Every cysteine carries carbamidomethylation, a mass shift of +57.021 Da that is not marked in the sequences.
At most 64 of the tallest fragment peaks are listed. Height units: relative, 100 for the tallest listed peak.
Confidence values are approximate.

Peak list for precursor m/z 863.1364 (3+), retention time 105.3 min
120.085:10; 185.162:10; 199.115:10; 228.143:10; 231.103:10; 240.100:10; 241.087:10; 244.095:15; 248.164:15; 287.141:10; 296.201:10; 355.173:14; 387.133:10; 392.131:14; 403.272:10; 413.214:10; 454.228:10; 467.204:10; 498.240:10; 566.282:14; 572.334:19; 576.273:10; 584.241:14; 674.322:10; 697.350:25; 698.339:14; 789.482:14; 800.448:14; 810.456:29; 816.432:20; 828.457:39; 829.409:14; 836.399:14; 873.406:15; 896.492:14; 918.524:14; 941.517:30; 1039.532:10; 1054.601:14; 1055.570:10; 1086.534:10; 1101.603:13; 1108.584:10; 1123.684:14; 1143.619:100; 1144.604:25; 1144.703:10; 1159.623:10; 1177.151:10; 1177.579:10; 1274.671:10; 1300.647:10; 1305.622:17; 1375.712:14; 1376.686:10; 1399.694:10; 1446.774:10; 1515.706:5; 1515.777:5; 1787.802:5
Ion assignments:
248.164 y(2) +TK
789.482 y(7)
918.524 y(8) +E
1143.619 y(10) +PQ
1274.671 y(11) +M
1375.712 y(12) +T
1446.774 y(13) +A
828.457 b(8)
941.517 b(9) +L
1054.601 b(10) +L
1515.777 y(14)-H2O
697.350 b(7)-H2O
698.339 b(7)-NH3
810.456 b(8)-H2O
Matches:
#1 LGTDTQVILLSATMPQEVLEVTTK - 90%
PTMs: none | Monoisotopic mass: 2586.3826 Da | Precursor error: +1.8 ppm | Share of listed intensity explained: 38% | Bond coverage: 10 of 23 | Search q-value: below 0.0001

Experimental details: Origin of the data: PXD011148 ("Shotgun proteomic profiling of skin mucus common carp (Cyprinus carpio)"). The sample originates from Cyprinus carpio. Mucus solubilized in urea/thiourea/CHAPS lysis buffer, sonicated; 1D SDS-PAGE, silver staining, in-gel trypsin digestion; nano-LC on a 25 cm PepMap C18 column, TripleTOF 5600+ with IDA library runs and SWATH quantification. Sample details: material: skin mucus; treatment: Ichthyophthirius multifiliis exposure by cohabitation; time: 9 days post-exposure; group: exposed 9 days. Protease used: trypsin. Data acquired on TripleTOF 5600.